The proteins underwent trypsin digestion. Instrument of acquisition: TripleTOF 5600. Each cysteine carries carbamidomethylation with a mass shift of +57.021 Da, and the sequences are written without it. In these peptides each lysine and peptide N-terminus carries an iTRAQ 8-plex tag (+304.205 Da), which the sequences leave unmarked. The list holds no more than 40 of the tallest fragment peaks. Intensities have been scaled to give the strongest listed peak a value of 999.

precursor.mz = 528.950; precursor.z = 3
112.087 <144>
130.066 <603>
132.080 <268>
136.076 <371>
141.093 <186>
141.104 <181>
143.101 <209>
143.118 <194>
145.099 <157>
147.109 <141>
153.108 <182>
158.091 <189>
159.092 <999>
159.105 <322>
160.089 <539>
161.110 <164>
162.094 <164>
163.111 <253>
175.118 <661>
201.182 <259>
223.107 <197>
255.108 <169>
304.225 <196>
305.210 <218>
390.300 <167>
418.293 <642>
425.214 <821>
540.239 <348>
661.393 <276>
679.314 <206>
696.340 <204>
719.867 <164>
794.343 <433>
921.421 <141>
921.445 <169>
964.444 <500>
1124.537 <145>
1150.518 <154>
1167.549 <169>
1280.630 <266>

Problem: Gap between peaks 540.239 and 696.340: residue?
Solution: The residue mass of arginine (R) is 156.101, which matches the gap of 156.101.

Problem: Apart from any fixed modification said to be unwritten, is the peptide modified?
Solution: Modifications to report: none.

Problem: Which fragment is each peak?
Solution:
159.092  immonium W
425.214  y3
175.118  y1
418.293  b1
964.444  y8-NH3
794.343  y6-NH3
136.076  immonium Y
540.239  y4
661.393  b3
305.210  intact tag
679.314  y5-NH3
696.340  y5
158.091  y1-NH3
1167.549  y9
390.300  a1
1150.518  y9-NH3
112.087  immonium R-NH3

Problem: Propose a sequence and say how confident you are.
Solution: LWGIDRDSYR [secure, 99%]